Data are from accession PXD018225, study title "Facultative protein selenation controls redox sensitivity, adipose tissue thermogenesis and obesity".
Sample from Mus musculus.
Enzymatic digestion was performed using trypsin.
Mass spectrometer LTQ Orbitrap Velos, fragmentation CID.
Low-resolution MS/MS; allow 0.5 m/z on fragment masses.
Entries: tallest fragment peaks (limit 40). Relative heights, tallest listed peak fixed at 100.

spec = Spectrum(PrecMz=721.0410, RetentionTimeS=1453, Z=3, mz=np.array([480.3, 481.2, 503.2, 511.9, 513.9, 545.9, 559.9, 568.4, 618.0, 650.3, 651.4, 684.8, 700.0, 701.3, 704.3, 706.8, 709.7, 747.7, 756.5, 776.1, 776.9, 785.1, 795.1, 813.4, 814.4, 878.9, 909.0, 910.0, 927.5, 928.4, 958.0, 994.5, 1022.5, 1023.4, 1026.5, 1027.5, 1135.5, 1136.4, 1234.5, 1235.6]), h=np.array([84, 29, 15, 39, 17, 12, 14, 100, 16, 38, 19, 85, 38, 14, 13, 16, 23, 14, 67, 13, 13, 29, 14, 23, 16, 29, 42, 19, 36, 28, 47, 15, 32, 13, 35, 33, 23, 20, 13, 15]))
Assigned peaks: 480.3: y(4)+, 481.2: y(4)+ isotope, 511.9: b(7)++, 513.9: y(9)++, 568.4: b(8)++, 618.0: b(9)++, 650.3: y(6)+, 684.8: y(12)++, 756.5: b(11)++, 785.1: b(12)++, 813.4: y(7)+, 927.5: y(8)+, 1022.5: b(7)+, 1023.4: b(7)+ isotope, 1026.5: y(9)+, 1135.5: b(8)+, 1136.4: b(8)+ isotope, 1234.5: b(9)+
Putative IDs:
1. [+229.1629]-GYTQDNNIVNYGIPAHR - probable
Chemical formula: C92[13C]4H146N27[15N]O29 | Share of listed intensity explained: 60% | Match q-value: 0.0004 | Residues whose order the peaks leave open: G1-D5, P14-R17